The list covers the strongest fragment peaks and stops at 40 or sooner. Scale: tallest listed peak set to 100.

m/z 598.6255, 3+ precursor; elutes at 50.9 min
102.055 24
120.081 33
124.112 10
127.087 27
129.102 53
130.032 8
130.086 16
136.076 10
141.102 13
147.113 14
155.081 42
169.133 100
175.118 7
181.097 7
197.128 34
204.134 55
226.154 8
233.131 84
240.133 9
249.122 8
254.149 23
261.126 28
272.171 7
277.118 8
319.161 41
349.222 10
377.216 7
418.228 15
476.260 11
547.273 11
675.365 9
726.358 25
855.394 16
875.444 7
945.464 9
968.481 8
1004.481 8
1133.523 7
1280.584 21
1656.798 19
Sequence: M(ox)LGPVFEEAEKEVN(deam)GK
Est. probability: 0.99
Modifications: oxidation on M1 and deamidation on N14 | Monoisotopic mass: 1792.8553 Da | Mass error: -0.4 ppm | Share of listed intensity explained: 67% | Backbone bonds with an ion: 11 of 15 | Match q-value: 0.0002 | Precursor neutral mass: 1792.855 Da | Stretches of unproven order: M1-L2, G3-V5, A9-E10
Fragment annotation:
102.055 24 imm E
120.081 33 imm F
124.112 10 unknown
127.087 27 internal GP-CO
129.102 53 y1-H2O
130.032 8 unknown
130.086 16 y1-NH3
136.076 10 unknown
141.102 13 unknown
147.113 14 y1
155.081 42 internal GP
169.133 100 unknown
175.118 7 unknown
181.097 7 unknown
197.128 34 b2-CH4SO
204.134 55 y2
226.154 8 unknown
233.131 84 a2
240.133 9 unknown
249.122 8 internal FE-CO
254.149 23 b3-CH4SO
261.126 28 b2
272.171 7 unknown
277.118 8 internal FE
319.161 41 y3
349.222 10 unknown
377.216 7 unknown
418.228 15 y4
476.260 11 unknown
547.273 11 y5
675.365 9 y6
726.358 25 unknown
855.394 16 unknown
875.444 7 y8
945.464 9 unknown
968.481 8 unknown
1004.481 8 y9
1133.523 7 y10
1280.584 21 y11
1656.798 19 unknown

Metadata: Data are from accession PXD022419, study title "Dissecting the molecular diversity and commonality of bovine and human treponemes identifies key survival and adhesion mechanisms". Recorded for this sample: material: cell pellet. Digestion of the proteins employed trypsin. Acquisition was done on Q Exactive.